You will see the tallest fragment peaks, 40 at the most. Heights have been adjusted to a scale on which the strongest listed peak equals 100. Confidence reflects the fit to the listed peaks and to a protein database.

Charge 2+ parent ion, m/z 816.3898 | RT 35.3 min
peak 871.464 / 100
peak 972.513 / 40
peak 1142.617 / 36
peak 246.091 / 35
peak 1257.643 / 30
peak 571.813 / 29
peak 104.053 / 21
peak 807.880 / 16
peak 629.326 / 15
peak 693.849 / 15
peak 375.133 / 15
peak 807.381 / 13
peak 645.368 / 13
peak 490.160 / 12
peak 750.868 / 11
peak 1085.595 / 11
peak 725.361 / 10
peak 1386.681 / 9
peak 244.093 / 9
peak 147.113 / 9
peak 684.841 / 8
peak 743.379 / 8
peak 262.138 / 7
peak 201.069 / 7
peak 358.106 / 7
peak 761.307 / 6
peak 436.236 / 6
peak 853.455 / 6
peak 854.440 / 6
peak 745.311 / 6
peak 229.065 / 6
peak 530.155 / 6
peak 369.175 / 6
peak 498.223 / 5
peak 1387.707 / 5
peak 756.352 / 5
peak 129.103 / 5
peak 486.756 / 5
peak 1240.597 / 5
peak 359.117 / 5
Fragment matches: 147.113 -> y1 +K | 262.138 -> y2 +D | 645.368 -> y5 +QRV | 871.464 -> y7 +PE | 436.236 -> y7++ | 972.513 -> y8 +T | 486.756 -> y8++ | 1085.595 -> y9 +L | 1142.617 -> y10 +G | 571.813 -> y10++ | 1257.643 -> y11 +D | 629.326 -> y11++ | 1386.681 -> y12 +E | 693.849 -> y12++ | 750.868 -> y13++ +N | 246.091 -> b2 +MN | 375.133 -> b3 +E | 490.160 -> b4 +D | 761.307 -> b7 +GLT | 129.103 -> y1-H2O | 853.455 -> y7-H2O | 854.440 -> y7-NH3 | 684.841 -> y12-H2O++ | 229.065 -> b2-NH3 | 358.106 -> b3-NH3 | 530.155 -> b5-NH3 | 807.381 -> precursor-H2O++ | 807.880 -> precursor-NH3++ | 244.093 -> int(NE) | 725.361 -> int(PEQRVD) | 104.053 -> imm M
Candidates:
  MNEDGLTPEQRVDK | 99%
Formula: C66H110N20O26S; Theoretical neutral mass: 1630.7621 Da; Error: +1.8 ppm; Matched intensity: 91%; Bonds covered: 10 of 13; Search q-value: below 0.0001; Protein match: Visinin-like protein 1 (Vsnl1, P62761)

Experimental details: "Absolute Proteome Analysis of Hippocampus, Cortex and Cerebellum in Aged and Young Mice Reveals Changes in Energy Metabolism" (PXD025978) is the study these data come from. Taxonomy: Mus musculus. Sample details: strain: C57BL/10J; extract: SDS lysate, MED FASP LysC and trypsin digest. Proteins were subjected to digestion with trypsin. MS/MS on Q Exactive HF, fragmentation by HCD.